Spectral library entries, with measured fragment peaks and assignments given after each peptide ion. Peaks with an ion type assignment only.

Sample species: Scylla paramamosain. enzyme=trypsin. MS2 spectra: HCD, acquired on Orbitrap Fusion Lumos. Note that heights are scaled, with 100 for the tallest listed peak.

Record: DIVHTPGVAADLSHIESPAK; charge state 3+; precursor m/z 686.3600
110.071 -- 100.0 "immonium H"
127.087 -- 9.6 "internal-PG-CO"
129.102 -- 26.6 "y1-H2O"
130.086 -- 17.9 "y1-NH3"
147.113 -- 20.0 "y1"
155.081 -- 22.9 "internal-PG"
171.113 -- 5.8 "internal-VA"
185.092 -- 5.4 "internal-SP"
201.123 -- 51.2 "a2"
209.139 -- 6.1 "internal-VH-CO"
211.119 -- 7.1 "internal-HT-CO"
218.150 -- 8.7 "y2"
223.155 -- 7.5 "internal-HI-CO"
225.098 -- 13.2 "internal-SH"
229.118 -- 23.3 "b2"
237.134 -- 16.6 "internal-VH"
239.114 -- 31.7 "internal-HT"
251.150 -- 7.3 "internal-HI"
254.150 -- 15.8 "internal-PGV"
256.129 -- 9.2 "internal-TPG"
258.108 -- 6.1 "internal-AAD"
297.192 -- 6.3 "y3-H2O"
315.203 -- 29.8 "y3"
325.187 -- 8.4 "internal-PGVA"
338.182 -- 19.5 "internal-VHT"
391.213 -- 7.1 "y7 2+"
402.234 -- 19.3 "y4"
437.251 -- 10.3 "a4"
453.209 -- 7.0 "internal-DLSH"
465.245 -- 25.3 "b4"
467.225 -- 9.8 "internal-SHIE"
511.251 -- 11.3 "internal-PGVAAD"
531.277 -- 16.6 "y5"
538.298 -- 7.0 "a5"
566.293 -- 28.2 "b5"
644.360 -- 19.6 "y6"
720.367 -- 9.2 "b7"
781.419 -- 13.5 "y7"
801.425 -- 5.9 "b8-H2O"
819.436 -- 10.8 "b8"
868.451 -- 13.5 "y8"
890.476 -- 6.1 "b9"
961.508 -- 6.9 "b10"
981.534 -- 8.8 "y9"
1076.538 -- 5.9 "b11"
1096.561 -- 9.5 "y10"
1167.600 -- 11.3 "y11"
1238.635 -- 12.9 "y12"
1258.646 -- 5.6 "b13-H2O"
Match confidence: 99%

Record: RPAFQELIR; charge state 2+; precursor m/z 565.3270
102.055 -- 13.1 "immonium E"
112.087 -- 16.2 "immonium R-NH3"
120.081 -- 35.8 "immonium F"
157.108 -- 25.4 "y1-H2O"
158.092 -- 17.6 "y1-NH3"
169.097 -- 10.8 "internal-PA"
175.119 -- 100.0 "y1"
199.180 -- 12.6 "internal-LI-CO"
227.175 -- 7.6 "internal-LI"
237.134 -- 9.5 "b2-NH3"
271.176 -- 11.2 "y2-NH3"
288.203 -- 8.6 "y2"
401.287 -- 15.9 "y3"
472.267 -- 7.9 "b4"
556.322 -- 21.4 "p-H2O 2+"
556.813 -- 76.1 "p-NH3 2+"
600.323 -- 14.0 "b5"
701.372 -- 16.3 "a6"
711.352 -- 7.7 "b6-H2O"
712.340 -- 27.4 "b6-NH3"
729.367 -- 63.5 "b6"
805.455 -- 24.8 "y6"
814.456 -- 16.6 "a7"
825.424 -- 13.0 "b7-NH3"
842.451 -- 36.2 "b7"
876.493 -- 31.3 "y7"
927.540 -- 30.6 "a8"
955.536 -- 14.2 "b8"
973.545 -- 99.8 "y8"
Match confidence: 99%